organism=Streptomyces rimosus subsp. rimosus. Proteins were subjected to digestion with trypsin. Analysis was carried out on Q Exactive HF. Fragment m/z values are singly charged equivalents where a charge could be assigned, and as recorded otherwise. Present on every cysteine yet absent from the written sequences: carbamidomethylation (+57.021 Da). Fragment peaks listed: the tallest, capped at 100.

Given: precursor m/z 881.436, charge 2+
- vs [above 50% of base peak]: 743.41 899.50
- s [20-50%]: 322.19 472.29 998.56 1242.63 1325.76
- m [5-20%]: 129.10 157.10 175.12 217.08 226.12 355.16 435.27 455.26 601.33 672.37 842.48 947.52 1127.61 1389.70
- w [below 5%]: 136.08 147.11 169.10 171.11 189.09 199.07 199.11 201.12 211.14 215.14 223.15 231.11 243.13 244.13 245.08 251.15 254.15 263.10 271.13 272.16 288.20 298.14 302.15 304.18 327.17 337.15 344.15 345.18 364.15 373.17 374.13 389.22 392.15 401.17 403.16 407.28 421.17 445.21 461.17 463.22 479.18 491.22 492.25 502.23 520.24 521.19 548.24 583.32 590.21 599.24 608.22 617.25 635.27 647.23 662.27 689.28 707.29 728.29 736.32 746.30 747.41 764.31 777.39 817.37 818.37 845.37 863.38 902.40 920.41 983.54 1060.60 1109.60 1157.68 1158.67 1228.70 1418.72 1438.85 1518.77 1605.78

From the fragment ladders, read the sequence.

The precursor, m/z 881.436 with charge state 2+, has neutral mass 1760.857 Da.

y series, reading in from the C-terminus, initial value water plus a proton (19.018):
y1 175.12: +156.10 = R
y2 288.20: +113.08 = L/I
y4 472.29: +184.09 = a gap (could be P + S, in either order)
y5 601.33: +129.04 = E
y6 672.37: +71.04 = A
y7 743.41: +71.04 = A
y8 842.48: +99.07 = V
y9 899.50: +57.02 = G
y10 998.56: +99.06 = V
y11 1127.61: +129.05 = E
y12 1242.63: +115.02 = D
y13 1389.70: +147.07 = F
y15 1605.78: +216.08 = a gap (could be D + T, or E + S, in either order)
From the last y ion up to MH+: 156.08 = a gap (could be R, or G + V, in either order)

Here is the b series, read from the N-terminus and starting from a proton (1.007):
b(n) 157.10: +156.09 = a gap (could be R, or G + V, in either order)
b(n) 244.13: +87.03 = S
b(n) 373.17: +129.04 = E
b(n) 520.24: +147.07 = F
b(n) 635.27: +115.03 = D
b(n) 764.31: +129.04 = E
b(n) 863.38: +99.07 = V
b(n) 920.41: +57.03 = G

That gives [156.09 Da]SEFDEVGVAAE[184.09 Da]LR; these steps do not settle the rest. Any L could be I.

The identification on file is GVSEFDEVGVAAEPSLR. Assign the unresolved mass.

- GV: calculated 156.090, observed 156.09
- PS: calculated 184.085, observed 184.09
Total: 1760.858 Da calculated, 1760.857 Da from the precursor.

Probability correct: 99%
Fragment annotation: y1 at 175.12, y2 at 288.20, y4 at 472.29, y5 at 601.33, y6 at 672.37, y7 at 743.41, y8 at 842.48, y9 at 899.50, y10 at 998.56, y11 at 1127.61, y12 at 1242.63, y13 at 1389.70, y15 at 1605.78, b2 at 157.10, b3 at 244.13, b4 at 373.17, b5 at 520.24, b6 at 635.27, b7 at 764.31, b8 at 863.38, b9 at 920.41, y4-NH3 at 455.26, y5-H2O at 583.32, y11-H2O at 1109.60, b3-H2O at 226.12, b4-H2O at 355.16, b5-H2O at 502.23, b6-H2O at 617.25, b7-H2O at 746.30, b8-H2O at 845.37, a2 at 129.10, a4 at 345.18, a5 at 492.25, a7 at 736.32, VA internal at 171.11, SE-CO internal at 189.09, SE-H2O internal at 199.07, SL internal at 201.12, SE internal at 217.08, DE internal at 245.08, FD internal at 263.10, AEP internal at 298.14, DEV internal at 344.15, SEF internal at 364.15, EFD-H2O internal at 374.13, EFD internal at 392.15, DEVG internal at 401.17, VSEF internal at 463.22, SEFD internal at 479.18, FDEV internal at 491.22, EFDE internal at 521.19